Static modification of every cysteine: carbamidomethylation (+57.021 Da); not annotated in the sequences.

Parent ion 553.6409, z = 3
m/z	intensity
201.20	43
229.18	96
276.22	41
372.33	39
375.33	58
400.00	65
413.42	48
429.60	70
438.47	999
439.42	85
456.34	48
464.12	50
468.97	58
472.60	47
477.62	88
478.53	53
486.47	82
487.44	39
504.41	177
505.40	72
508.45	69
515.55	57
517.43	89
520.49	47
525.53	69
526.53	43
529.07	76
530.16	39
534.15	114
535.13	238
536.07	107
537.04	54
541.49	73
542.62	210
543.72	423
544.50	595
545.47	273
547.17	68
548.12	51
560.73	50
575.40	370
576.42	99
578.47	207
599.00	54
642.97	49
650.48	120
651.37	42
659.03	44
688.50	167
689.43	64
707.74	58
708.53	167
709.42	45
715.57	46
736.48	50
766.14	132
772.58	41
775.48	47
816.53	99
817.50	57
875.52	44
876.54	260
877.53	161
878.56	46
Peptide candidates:
1. KEKESLQQLAEVTR	firm, 99%
Modifications: none | Formula: C70H123N21O25 | Calculated mass: 1657.8999 Da | Precursor mass error: +0.6 ppm | Share of listed intensity explained: 26% | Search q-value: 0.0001 | Organism: Rattus norvegicus | Neutral mass: 1657.901 Da
Peaks accounted for:
y(2): 276.22
y(3): 375.33
y(4): 504.41
y(5): 575.40
y(6): 688.50
y(7): 816.53
y(13)++: 766.14
b(6): 715.57
b(8)++: 486.47
b(10)++: 578.47
b(11)++: 642.97
b(8)-H2O++: 477.62
b(9)-H2O++: 534.15
y(4) isotope: 505.40
y(5) isotope: 576.42
y(6) isotope: 689.43
y(7) isotope: 817.50

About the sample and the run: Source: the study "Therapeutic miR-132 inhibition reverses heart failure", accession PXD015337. Organism(s): Rattus norvegicus. Membrane protein extraction (Mem-PER kit), urea/thiourea denaturation, DTT/iodoacetamide, acetone precipitation, trypsin digestion, C18 cleanup; nanoLC 2 h gradient, Orbitrap Fusion Lumos, CID MS2 in ion trap; each sample injected twice. The sample: material: neonatal rat cardiomyocytes, membrane protein fraction. The digesting enzyme was trypsin. MS/MS acquired on Orbitrap Fusion Lumos. Low-resolution MS/MS; allow 0.5 m/z on fragment masses.